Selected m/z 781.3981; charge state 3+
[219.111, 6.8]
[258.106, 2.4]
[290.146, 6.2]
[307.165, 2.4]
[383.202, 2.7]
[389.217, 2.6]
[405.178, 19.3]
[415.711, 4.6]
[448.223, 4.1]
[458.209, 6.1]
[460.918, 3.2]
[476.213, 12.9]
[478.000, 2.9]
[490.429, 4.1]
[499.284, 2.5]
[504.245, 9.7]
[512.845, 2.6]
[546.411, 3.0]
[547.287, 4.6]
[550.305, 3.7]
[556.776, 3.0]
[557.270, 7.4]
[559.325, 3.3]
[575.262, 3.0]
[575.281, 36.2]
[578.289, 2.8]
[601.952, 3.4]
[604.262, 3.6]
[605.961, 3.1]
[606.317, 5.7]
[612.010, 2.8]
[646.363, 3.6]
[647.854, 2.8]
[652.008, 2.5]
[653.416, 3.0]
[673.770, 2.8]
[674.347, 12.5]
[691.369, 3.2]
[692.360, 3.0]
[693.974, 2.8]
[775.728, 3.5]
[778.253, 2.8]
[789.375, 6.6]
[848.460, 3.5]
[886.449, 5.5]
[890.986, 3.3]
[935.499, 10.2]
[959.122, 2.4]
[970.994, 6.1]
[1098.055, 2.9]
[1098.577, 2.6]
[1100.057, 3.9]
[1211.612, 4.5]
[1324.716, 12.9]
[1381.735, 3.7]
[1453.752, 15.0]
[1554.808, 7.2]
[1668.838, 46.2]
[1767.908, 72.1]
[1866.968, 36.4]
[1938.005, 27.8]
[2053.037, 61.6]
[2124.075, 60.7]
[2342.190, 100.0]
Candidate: FAADAVVDTAGIVN[-17.0265]GKPGEIVC[+57.0215]R
Conf.: 70%
Precursor neutral mass: 2341.172 Da
Assigned peaks:
415.711,y7++
556.776,y10++
1211.612,y11+
606.317,y11++
1324.716,y12+
1381.735,y13+
691.369,y13++
1668.838,y16+
1767.908,y17+
1866.968,y18+
1938.005,y19+
2053.037,y20+
2124.075,y21+
1098.055,y22++
219.111,b2+
290.146,b3+
405.178,b4+
476.213,b5+
575.281,b6+
674.347,b7+
789.375,b8+
458.209,b5-H2O+
557.270,b6-H2O+
547.287,a6+
775.728,p-NH3+++
2342.190,p+
258.106,int(AAD)

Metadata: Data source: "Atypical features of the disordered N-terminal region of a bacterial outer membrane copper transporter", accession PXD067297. Origin (species): Caulobacter vibrioides NA1000. Conditions of this sample: strain: NA1000; medium: PYE. The digestion used trypsin. Instrument = timsTOF Pro.